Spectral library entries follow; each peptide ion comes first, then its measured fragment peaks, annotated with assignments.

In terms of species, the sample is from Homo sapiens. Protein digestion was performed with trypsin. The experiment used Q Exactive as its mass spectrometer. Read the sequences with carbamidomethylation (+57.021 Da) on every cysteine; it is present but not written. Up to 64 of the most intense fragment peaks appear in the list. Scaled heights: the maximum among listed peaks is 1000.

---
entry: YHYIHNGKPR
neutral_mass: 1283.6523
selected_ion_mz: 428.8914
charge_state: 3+
msms:
- Mz: 147.11
  int: 130
- Mz: 155.08
  int: 84
- Mz: 158.96
  int: 91
- Mz: 166.06
  int: 65
- Mz: 175.12
  int: 151
  assignment: "y1"
- Mz: 181.10
  int: 159
- Mz: 190.62
  int: 131
- Mz: 204.62
  int: 120
- Mz: 208.95
  int: 298
- Mz: 210.95
  int: 63
- Mz: 214.13
  int: 98
- Mz: 240.14
  int: 306
- Mz: 249.16
  int: 64
- Mz: 260.20
  int: 117
- Mz: 272.17
  int: 93
  assignment: "y2"
- Mz: 273.13
  int: 128
  assignment: "a2"
- Mz: 284.10
  int: 91
- Mz: 291.68
  int: 63
- Mz: 301.13
  int: 331
  assignment: "b2"
- Mz: 311.18
  int: 231
- Mz: 359.03
  int: 59
- Mz: 414.21
  int: 76
  assignment: "int. HYI"
- Mz: 423.22
  int: 66
  assignment: "p-NH3+++"
- Mz: 424.23
  int: 173
- Mz: 424.49
  int: 120
- Mz: 457.29
  int: 212
  assignment: "y4"
- Mz: 464.19
  int: 110
  assignment: "b3"
- Mz: 473.26
  int: 102
- Mz: 474.74
  int: 63
- Mz: 494.25
  int: 81
- Mz: 494.76
  int: 84
- Mz: 501.25
  int: 381
- Mz: 505.29
  int: 128
- Mz: 515.32
  int: 267
- Mz: 532.79
  int: 105
- Mz: 533.27
  int: 196
- Mz: 554.30
  int: 75
  assignment: "y5-NH3"
- Mz: 570.30
  int: 58
- Mz: 571.33
  int: 271
  assignment: "y5"
- Mz: 573.33
  int: 61
- Mz: 580.29
  int: 71
- Mz: 580.79
  int: 97
- Mz: 598.29
  int: 505
- Mz: 644.33
  int: 72
- Mz: 657.26
  int: 59
- Mz: 691.36
  int: 72
  assignment: "y6-NH3"
- Mz: 708.39
  int: 406
  assignment: "y6"
- Mz: 711.38
  int: 81
- Mz: 840.46
  int: 89
- Mz: 848.45
  int: 177
- Mz: 858.48
  int: 313
- Mz: 925.49
  int: 79
- Mz: 949.49
  int: 228
- Mz: 967.51
  int: 165
  assignment: "y8-NH3"
- Mz: 984.54
  int: 251
  assignment: "y8"
- Mz: 989.49
  int: 87
- Mz: 1005.50
  int: 1000
- Mz: 1022.55
  int: 135
- Mz: 1103.56
  int: 209
- Mz: 1121.60
  int: 92
  assignment: "y9"
- Mz: 1161.62
  int: 167
- Mz: 1217.60
  int: 183
- Mz: 1258.67
  int: 83
- Mz: 1303.73
  int: 68
Probability: 99%